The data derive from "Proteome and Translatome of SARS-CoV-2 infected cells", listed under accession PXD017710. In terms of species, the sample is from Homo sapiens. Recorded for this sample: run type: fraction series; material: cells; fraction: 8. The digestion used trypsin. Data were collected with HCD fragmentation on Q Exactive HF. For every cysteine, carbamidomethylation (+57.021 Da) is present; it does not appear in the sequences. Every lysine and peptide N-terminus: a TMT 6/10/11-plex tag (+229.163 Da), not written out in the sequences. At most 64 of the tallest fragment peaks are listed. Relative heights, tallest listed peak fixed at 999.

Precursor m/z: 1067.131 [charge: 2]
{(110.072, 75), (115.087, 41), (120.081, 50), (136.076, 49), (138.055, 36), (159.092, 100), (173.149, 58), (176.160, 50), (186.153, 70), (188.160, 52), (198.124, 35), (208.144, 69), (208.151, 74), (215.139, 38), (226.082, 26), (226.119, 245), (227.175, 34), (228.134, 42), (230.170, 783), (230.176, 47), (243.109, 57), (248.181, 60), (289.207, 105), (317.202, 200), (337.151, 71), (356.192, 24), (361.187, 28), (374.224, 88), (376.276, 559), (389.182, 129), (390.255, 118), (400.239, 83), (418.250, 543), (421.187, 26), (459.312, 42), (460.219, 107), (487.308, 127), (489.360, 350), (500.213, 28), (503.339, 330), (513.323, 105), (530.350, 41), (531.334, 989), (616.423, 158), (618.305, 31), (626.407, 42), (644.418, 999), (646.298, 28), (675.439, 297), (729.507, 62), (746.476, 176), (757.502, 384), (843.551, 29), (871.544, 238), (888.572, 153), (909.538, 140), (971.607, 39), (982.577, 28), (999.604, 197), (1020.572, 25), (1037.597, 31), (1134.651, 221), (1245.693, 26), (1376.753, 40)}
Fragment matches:
- 376.276: y1+
- 489.360: y2+
- 675.439: y3+
- 746.476: y4+
- 909.538: y5+
- 1037.597: y6+
- 1134.651: y7+
- 1376.753: y9+
- 317.202: b1+
- 418.250: b2+
- 531.334: b3+
- 644.418: b4+
- 757.502: b5+
- 871.544: b6+
- 999.604: b7+
- 1020.572: y6-NH3+
- 1245.693: y8-NH3+
- 400.239: b2-H2O+
- 513.323: b3-H2O+
- 626.407: b4-H2O+
- 982.577: b7-NH3+
- 289.207: a1+
- 390.255: a2+
- 503.339: a3+
- 616.423: a4+
- 729.507: a5+
- 843.551: a6+
- 971.607: a7+
- 198.124: int QP-CO
- 215.139: int TL
- 226.119: int QP
- 227.175: int LL
- 228.134: int IN
- 243.109: int NQ
- 356.192: int INQ
- 389.182: int PQY
- 421.187: int YAW
- 460.219: int PQYA
- 646.298: int PQYAW
- 136.076: immonium Y
- 159.092: immonium W
- 230.170: tag ion
Possible peptides: {"STLLINQPQYAWLK": "high"}
Mods: only the fixed ones
Formula: C95[13C]8H163N21[15N]2O25
Explained intensity: 86%
Bond coverage: 13 of 13
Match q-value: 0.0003
Observed mass: 2132.247 Da